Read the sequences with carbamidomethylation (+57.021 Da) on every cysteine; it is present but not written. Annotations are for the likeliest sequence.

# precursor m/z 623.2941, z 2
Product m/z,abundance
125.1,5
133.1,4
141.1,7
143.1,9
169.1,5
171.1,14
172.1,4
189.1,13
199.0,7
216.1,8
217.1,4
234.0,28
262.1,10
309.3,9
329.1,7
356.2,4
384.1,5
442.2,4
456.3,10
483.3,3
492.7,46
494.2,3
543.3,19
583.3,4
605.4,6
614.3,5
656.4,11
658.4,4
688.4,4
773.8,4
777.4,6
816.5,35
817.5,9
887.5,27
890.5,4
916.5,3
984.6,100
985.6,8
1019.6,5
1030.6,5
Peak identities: y3 309.3; y4 456.3; y5 543.3; y6 656.4; y7 816.5; y8 887.5; y9 984.6; y9++ 492.7; b2 262.1; a1 133.1; a2 234.0; p-H2O++ 614.3; y7 iso1 817.5; y9 iso1 985.6
Likeliest peptide: CTPACISFGPK(+8) (very high)
Mods: a heavy SILAC label on K11
Protein's organism: Homo sapiens
Stretches of unproven order: C1-T2, G9-K11

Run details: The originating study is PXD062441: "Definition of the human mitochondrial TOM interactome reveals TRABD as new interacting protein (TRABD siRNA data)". Species sampled: Homo sapiens. Enzyme used for proteolysis: trypsin. Note that the data were acquired on Orbitrap Ascend with HCD fragmentation. Low-resolution MS/MS; allow 0.5 m/z on fragment masses.